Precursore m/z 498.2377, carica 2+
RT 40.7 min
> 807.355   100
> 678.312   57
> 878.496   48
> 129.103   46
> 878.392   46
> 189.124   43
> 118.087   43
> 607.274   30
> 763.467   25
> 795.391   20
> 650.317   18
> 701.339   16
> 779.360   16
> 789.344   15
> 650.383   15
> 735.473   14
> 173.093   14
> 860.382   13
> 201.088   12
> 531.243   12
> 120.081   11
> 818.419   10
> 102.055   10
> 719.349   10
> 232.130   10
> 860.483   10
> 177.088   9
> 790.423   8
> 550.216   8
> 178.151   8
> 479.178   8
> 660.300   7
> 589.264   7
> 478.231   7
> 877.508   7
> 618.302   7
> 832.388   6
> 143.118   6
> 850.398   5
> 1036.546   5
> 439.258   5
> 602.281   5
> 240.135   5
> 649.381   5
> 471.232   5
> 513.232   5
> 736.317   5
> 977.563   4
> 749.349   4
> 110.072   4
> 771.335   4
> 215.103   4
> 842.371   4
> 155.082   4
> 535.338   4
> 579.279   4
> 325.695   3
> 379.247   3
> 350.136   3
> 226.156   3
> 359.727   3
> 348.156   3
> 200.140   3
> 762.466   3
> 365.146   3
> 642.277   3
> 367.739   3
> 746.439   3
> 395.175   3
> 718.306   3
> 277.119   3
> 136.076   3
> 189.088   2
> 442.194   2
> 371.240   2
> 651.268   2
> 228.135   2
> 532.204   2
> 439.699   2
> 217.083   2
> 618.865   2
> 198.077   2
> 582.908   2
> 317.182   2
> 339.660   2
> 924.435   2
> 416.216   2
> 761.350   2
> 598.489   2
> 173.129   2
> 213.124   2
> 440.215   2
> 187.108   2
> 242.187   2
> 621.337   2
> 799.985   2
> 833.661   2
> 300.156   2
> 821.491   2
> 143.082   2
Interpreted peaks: y1 at 118.087, y2 at 189.124, y7 at 795.391, y8 at 924.435, b2 at 201.088, b4 at 416.216, b5 at 531.243, b6 at 678.312, b6++ at 339.660, b7 at 807.355, b8 at 878.392, b8++ at 439.699, y3-H2O at 300.156, b5-H2O at 513.232, b6-H2O at 660.300, b7-H2O at 789.344, b7-H2O++ at 395.175, b8-H2O at 860.382, a2 at 173.093, a6 at 650.317, a7 at 779.360, a8 at 850.398, internal-FE at 277.119, internal-FEA at 348.156, internal-SDF at 350.136, internal-KSDF at 478.231, internal-SDFE at 479.178, imm. E at 102.055, imm. F at 120.081
Assignment: AEKSDFEAV
Confidence: 99%
Elemental formula: C43H66N10O17 | Calculated monoisotopic mass: 994.4607 Da | Intensity explained: 52% | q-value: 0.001 | Protein: Krueppel-like factor 10 (KLF10, Q13118) | Residues: 34-42 | Organism: Homo sapiens | Precursor neutral mass: 994.461 Da

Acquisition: Taxonomy: Homo sapiens. HLA class I complexes immunoprecipitated with W6/32 antibody, eluted with acetic acid, peptides separated on ProSwift RP-1S into two pooled fractions (even/odd), label-free, Orbitrap Fusion Lumos. Enzyme field: none; sample not digested. Acquired on Orbitrap Fusion Lumos.